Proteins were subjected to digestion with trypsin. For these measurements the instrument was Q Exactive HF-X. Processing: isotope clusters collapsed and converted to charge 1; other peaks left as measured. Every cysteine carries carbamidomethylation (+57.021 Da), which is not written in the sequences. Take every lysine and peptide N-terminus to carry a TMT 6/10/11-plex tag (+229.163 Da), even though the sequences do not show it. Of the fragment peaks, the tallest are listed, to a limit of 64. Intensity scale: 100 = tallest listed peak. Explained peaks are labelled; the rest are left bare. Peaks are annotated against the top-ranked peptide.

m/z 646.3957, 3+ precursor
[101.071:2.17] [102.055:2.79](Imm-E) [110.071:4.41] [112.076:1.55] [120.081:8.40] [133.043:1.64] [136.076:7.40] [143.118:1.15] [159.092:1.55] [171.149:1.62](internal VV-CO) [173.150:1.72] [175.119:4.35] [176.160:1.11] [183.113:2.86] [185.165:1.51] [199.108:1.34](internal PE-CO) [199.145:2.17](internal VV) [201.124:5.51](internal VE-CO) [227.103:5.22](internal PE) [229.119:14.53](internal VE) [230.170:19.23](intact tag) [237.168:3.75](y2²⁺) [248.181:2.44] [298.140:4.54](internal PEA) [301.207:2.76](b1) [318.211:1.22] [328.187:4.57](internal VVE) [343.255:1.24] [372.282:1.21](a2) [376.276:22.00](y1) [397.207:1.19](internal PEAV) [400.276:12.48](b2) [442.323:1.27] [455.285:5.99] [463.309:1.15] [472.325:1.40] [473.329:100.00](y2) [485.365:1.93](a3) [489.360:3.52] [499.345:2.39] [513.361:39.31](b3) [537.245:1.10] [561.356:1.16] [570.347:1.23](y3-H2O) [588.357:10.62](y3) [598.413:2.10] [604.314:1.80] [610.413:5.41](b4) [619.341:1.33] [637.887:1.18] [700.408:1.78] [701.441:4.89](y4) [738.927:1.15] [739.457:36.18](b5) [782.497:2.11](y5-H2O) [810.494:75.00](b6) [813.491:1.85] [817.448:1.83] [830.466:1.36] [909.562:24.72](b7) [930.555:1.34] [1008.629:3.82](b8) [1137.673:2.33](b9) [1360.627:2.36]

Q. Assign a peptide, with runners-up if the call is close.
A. AVIPEAVVEVLDPK
Certainty: 0.99
Close rivals: none close

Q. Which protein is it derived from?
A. Protein arginine N-methyltransferase 3 (PRMT3, O60678), residues 397 to 410.

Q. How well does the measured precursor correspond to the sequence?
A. The calculated m/z is 646.3956, so the error is +0.1 ppm.

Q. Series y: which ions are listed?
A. y1, y2, y3 and y4.

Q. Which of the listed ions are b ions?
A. b1, b2, b3, b4, b5, b6, b7, b8 and b9.